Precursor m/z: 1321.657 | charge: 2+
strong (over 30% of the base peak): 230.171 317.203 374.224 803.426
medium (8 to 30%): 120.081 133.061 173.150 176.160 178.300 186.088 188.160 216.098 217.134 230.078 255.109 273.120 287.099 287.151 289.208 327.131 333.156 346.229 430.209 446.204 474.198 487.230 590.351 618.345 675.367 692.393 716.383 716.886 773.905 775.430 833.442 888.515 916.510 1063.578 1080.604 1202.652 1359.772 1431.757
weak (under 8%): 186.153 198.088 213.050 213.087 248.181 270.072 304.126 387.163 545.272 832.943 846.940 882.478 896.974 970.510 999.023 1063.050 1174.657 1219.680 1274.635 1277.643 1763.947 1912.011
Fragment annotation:
133.061: y1 +N
304.126: y3 +GN
317.203: b1 +[TMT6plex]-S
374.224: b2 +G
618.345: b4 +PF
675.367: b5 +G
803.426: b6 +Q
916.510: b7 +I
1063.578: b8 +F
1219.680: b9 +R
1431.757: b11 +PD
716.383: b11(2+)
846.940: b13(2+) +NF
230.078: y2-NH3
287.099: y3-NH3
1202.652: b9-NH3
289.208: a1
346.229: a2
590.351: a4
775.430: a6
888.515: a7
186.088: int. GQ
198.088: int. QS-H2O
213.087: int. PD
216.098: int. QS
255.109: int. GQS-H2O
273.120: int. GQS
327.131: int. PDN
333.156: int. FGQ
430.209: int. PFGQ
474.198: int. PDNF
120.081: Imm-F
230.171: cleaved tag
716.886: b11(2+) iso1
Rank 1: [TMT6plex]-SGPFGQIFRPDNFVFGQSGAGNN
Posterior probability: 99%
Modifications: a TMT 6/10/11-plex tag on the N-terminus
Molecular formula: C116[13C]4H173N32[15N]O35
Calculated monoisotopic mass: 2641.2876 Da
Backbone bonds with an ion: 12 of 22
Measured neutral mass: 2641.299 Da

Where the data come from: Biological source: Mus musculus. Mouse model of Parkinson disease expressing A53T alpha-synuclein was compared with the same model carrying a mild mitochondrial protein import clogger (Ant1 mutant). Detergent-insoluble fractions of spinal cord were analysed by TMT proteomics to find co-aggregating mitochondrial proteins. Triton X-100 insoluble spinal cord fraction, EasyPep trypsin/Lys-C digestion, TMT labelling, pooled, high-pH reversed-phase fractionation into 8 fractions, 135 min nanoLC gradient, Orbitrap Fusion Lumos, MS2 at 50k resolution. Conditions of this sample: material: spinal cord, Triton X-100 insoluble fraction; extract: 0.5% Triton X-100 insoluble fraction. enzyme=trypsin. Tandem mass spectra were obtained on Orbitrap Fusion Lumos.